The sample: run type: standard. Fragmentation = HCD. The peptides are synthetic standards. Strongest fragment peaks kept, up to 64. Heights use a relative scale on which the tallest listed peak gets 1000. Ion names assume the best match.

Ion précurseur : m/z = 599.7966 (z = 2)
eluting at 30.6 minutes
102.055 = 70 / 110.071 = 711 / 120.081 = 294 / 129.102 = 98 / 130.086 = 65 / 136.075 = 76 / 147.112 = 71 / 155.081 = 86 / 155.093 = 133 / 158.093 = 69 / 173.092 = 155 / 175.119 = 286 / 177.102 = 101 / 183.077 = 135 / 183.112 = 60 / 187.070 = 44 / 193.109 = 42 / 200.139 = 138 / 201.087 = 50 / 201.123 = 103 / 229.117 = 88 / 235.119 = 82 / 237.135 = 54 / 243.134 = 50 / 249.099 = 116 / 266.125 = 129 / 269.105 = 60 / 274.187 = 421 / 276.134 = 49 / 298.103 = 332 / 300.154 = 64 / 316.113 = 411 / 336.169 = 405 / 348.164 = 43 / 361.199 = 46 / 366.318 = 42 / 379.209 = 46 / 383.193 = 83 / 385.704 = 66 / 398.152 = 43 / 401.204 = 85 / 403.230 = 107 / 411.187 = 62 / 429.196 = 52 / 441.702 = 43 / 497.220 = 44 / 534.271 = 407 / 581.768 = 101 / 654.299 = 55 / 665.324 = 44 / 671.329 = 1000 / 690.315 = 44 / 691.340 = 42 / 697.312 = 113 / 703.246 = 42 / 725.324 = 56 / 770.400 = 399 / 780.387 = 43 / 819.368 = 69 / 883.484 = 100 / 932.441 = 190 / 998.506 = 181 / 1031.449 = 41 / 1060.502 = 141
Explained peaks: a1 (102.06); immonium H (110.07); y1-NH3 (158.09); a2 (173.09); y1 (175.12); b2-H2O (183.08); int(AD) (187.07); b2 (201.09); int(DL-CO) (201.12); int(DL) (229.12); int(VH) (237.14); int(HM) (269.11); y2 (274.19); b3-H2O (298.10); int(ADL) (300.15); b3 (316.11); y5^2+ (336.17); y6^2+ (385.70); int(HME) (398.15); a4 (401.20); y3 (403.23); b4-H2O (411.19); b4 (429.20); int(VHME) (497.22); y4 (534.27); y5-NH3 (654.30); b6 (665.32); y5 (671.33); y6 (770.40); y7 (883.48); y8 (998.51)
Candidate sequences:
1) EADLVHMEVR (99%)
Theoretical neutral mass: 1197.5812 Da
Error: -2.1 ppm
Share of listed intensity explained: 69%
Neutral mass: 1197.579 Da